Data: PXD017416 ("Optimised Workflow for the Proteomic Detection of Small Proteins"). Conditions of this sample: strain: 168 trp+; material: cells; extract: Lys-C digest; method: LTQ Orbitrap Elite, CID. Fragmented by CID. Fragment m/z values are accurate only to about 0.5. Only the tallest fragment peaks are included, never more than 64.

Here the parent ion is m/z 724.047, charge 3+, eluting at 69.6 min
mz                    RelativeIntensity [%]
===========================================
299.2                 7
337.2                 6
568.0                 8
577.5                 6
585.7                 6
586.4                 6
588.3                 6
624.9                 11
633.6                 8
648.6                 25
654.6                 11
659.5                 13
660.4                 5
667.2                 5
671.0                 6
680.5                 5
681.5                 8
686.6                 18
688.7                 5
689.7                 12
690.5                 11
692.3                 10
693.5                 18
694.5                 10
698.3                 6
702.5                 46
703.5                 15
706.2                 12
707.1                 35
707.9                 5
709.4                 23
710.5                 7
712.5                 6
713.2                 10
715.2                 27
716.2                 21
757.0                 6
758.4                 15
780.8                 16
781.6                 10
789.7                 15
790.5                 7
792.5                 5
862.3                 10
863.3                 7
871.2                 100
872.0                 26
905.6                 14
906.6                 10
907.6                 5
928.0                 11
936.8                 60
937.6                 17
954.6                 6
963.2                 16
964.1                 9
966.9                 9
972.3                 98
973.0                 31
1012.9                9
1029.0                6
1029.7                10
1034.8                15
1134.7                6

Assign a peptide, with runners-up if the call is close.
* LNAMYQAAHHQFVASALAVK - 99%

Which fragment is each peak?
y11++ = 585.7 | y6 = 588.3 | b11++ = 633.6 | y18+++ = 648.6 | y12++ = 654.6 | y7 = 659.5 | y7 iso1 = 660.4 | y19+++ = 686.6 | b12++ = 707.1 | y8 = 758.4 | y15++ = 789.7 | b7 = 792.5 | y16++ or b16++ = 871.2 | y9 = 905.6 | y9 iso1 = 906.6 | y17++ = 936.8 | b18++ or y18-H2O++ = 963.2 | y18++ = 972.3 | b19++ = 1012.9 | y19++ = 1029.0

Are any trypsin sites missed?
No site was missed.

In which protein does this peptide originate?
Aryl-phospho-beta-D-glucosidase BglH (bglH, P40740), residues 198 to 217.

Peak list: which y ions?
y6, y7, y8, y9, y11, y12, y15, y17, y18 and y19.